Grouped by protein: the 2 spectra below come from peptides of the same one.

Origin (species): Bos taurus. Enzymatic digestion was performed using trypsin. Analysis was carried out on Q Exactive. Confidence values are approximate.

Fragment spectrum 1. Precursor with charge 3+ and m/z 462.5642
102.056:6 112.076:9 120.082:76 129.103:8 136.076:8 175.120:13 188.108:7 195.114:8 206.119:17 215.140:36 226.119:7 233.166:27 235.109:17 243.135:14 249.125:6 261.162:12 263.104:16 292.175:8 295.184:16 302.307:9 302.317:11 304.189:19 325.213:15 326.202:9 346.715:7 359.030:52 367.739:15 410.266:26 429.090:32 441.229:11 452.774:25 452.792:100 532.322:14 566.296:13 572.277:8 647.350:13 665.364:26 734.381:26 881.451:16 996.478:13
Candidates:
- LEFDFSDATGKR (confident, 99%)
Fragment annotation: immonium E (102.06); immonium F (120.08); y1 (175.12); a2 (215.14); b2 (243.14); y8++ (441.23); y5 (532.32); y10++ (572.28); y6 (647.35); y7 (734.38); y8 (881.45); y9 (996.48)

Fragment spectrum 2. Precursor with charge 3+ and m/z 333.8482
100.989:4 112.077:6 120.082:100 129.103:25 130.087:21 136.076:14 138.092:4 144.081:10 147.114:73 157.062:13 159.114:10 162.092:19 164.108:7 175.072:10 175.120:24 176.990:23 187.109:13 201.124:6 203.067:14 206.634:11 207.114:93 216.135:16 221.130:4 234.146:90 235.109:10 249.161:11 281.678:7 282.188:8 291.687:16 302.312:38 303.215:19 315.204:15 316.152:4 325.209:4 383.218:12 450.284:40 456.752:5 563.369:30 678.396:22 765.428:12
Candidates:
- SFSDLFKR (confident, 99%)
Fragment annotation: immonium F (120.08); internal SD-CO (175.07); y1 (175.12); internal SD (203.07); a2 (207.11); b2 (235.11); y4++ (282.19); y2 (303.22); internal SDL (316.15); y6++ (383.22); y3 (450.28); y7++ (456.75); y4 (563.37); y5 (678.40); y6 (765.43)

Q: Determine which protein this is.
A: TACC3 protein (TACC3, A6QL93).

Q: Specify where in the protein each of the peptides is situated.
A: LEFDFSDATGKR (305-316), SFSDLFKR (693-700).

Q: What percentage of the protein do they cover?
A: The protein has 810 residues and they cover 20 of them (2%).